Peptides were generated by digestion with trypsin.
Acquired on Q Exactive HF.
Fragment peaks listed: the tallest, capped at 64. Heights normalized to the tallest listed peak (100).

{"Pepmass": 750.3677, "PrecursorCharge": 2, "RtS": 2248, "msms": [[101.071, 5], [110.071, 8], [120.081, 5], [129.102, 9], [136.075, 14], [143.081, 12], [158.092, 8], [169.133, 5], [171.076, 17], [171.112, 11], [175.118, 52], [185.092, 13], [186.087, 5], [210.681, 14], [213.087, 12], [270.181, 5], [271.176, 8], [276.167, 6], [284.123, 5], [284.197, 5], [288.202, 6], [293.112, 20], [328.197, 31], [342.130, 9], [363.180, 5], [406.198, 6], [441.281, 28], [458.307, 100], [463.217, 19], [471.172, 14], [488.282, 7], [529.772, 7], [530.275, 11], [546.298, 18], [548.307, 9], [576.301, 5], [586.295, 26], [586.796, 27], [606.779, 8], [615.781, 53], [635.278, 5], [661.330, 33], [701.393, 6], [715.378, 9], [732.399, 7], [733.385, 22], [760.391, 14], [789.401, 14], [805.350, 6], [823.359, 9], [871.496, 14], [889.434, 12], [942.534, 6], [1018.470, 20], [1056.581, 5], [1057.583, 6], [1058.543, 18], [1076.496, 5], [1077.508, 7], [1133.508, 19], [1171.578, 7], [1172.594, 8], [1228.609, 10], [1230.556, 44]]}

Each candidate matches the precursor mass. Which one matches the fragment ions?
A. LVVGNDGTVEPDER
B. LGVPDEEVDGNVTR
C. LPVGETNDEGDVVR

The peptide is LGVPDEEVDGNVTR (B). Count the b and y ions that match: 1 for A, 12 for B and 3 for C.

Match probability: 99%
Fragment assignments:
y1-NH3	158.092
b2	171.112
y1	175.118
b3	270.181
y2	276.167
internal PDE	342.130
internal PDEE	471.172
y5	546.298
y11-H2O(2+)	606.779
y11(2+)	615.781
y6	661.330
y7	760.391
y8	889.434
y9	1018.470
y10	1133.508
y11	1230.556